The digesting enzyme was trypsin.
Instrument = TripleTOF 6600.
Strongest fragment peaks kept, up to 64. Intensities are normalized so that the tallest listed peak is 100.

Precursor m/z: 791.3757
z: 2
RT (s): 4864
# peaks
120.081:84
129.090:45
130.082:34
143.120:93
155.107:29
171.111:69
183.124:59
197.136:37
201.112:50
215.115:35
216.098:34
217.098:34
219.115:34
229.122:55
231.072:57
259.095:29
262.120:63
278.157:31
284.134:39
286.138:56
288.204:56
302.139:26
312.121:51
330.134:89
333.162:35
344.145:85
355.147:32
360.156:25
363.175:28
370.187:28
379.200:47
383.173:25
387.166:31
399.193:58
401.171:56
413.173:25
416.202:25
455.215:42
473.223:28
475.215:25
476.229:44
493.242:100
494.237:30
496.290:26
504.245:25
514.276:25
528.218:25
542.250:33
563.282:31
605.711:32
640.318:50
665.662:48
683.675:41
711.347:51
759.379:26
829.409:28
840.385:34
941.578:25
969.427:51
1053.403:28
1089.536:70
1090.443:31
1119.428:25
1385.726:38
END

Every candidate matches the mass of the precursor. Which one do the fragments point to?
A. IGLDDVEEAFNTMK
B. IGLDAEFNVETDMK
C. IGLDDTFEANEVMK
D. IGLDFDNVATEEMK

Chosen: A (IGLDDVEEAFNTMK).

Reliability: 0.99
Identified fragments:
- 120.081: F immonium
- 143.120: a2
- 171.111: b2
- 278.157: y2
- 286.138: internal-GLD
- 344.145: internal-LDD
- 379.200: y3
- 493.242: y4
- 640.318: y5
- 711.347: y6
- 840.385: y7
- 969.427: y8